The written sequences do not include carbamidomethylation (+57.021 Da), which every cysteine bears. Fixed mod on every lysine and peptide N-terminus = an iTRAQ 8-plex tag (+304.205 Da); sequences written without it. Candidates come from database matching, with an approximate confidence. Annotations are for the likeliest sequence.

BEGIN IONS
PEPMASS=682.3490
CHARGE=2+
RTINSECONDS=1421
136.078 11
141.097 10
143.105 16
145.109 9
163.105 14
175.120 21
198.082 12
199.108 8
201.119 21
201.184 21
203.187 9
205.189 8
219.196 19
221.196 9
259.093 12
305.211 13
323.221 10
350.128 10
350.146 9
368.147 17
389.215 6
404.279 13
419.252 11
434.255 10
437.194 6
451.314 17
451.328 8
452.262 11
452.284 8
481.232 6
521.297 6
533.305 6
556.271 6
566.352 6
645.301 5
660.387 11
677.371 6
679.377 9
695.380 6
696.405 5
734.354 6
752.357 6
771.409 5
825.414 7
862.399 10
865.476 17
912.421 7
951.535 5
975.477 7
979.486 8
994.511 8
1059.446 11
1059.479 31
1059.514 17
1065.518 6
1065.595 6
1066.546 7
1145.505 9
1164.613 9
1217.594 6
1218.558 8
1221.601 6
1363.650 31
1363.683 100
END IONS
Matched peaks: 175.120 = y1 +R, 389.215 = y3 +VD, 912.421 = y7, 452.284 = b1 +F, 862.399 = b4 +SYC, 975.477 = b5 +L, 645.301 = y5-NH3, 521.297 = b2-H2O, 136.078 = immonium Y, 305.211 = tag ion
Interpretation: FSYCLVDR
Match confidence: 90%
Lower-ranked matches: none
Formula: C54[13C]7H94N15[15N]O17S
Calculated monoisotopic mass: 1362.6909 Da
Mass error: -5.4 ppm
Share of listed intensity explained: 13%
Backbone bonds with an ion: 4 of 7
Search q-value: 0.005
Measured neutral mass: 1362.683 Da

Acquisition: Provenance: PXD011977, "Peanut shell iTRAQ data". Biological source: Arachis hypogaea. Protease used: trypsin. Acquired on TripleTOF 5600.